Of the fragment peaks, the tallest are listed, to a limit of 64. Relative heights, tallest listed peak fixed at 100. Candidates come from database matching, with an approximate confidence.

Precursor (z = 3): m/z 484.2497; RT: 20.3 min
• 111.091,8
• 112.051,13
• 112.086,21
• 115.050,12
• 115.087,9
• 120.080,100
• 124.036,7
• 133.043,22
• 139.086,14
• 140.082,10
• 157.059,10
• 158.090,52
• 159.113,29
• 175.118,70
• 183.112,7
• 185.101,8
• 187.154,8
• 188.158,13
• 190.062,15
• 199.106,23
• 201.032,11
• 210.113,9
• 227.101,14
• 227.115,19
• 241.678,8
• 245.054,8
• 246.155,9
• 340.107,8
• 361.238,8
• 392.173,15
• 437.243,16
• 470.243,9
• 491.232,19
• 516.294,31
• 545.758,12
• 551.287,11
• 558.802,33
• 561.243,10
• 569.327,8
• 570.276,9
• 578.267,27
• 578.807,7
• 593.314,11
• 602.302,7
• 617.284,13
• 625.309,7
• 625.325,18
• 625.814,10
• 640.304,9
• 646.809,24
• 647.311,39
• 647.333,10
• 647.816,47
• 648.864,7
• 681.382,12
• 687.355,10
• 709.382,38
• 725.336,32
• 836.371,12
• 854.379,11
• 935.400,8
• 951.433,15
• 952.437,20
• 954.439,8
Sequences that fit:
* [TMT6plex]-NRPEFSVGC[Carbamidomethyl]R (confidence 99%)
PTMs: a TMT 6/10/11-plex tag on the N-terminus and carbamidomethylation on C9; Formula: C58[13C]4H100N19[15N]O18S; Precursor mass error: -5.3 ppm; Matched intensity: 48%; Backbone bonds with an ion: 8 of 9; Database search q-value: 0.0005; Order not shown by the fragments: N1-R2
Marked peaks: [(175.12, "y1 +R"), (392.17, "y3 +GC[Carbamidomethyl]"), (491.23, "y4 +V"), (578.27, "y5 +S"), (725.34, "y6 +F"), (854.38, "y7 +E"), (951.43, "y8 +P"), (437.24, "b5++"), (558.80, "b8++ +SVG"), (158.09, "y1-NH3"), (561.24, "y5-NH3"), (836.37, "y7-H2O"), (545.76, "y9-NH3++"), (709.38, "b4-NH3"), (199.11, "internal PE-CO"), (227.10, "internal PE"), (112.09, "immonium R-NH3"), (120.08, "immonium F"), (133.04, "immonium C(cam)")]

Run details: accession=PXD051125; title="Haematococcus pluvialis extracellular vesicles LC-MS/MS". Proteins were digested with trypsin.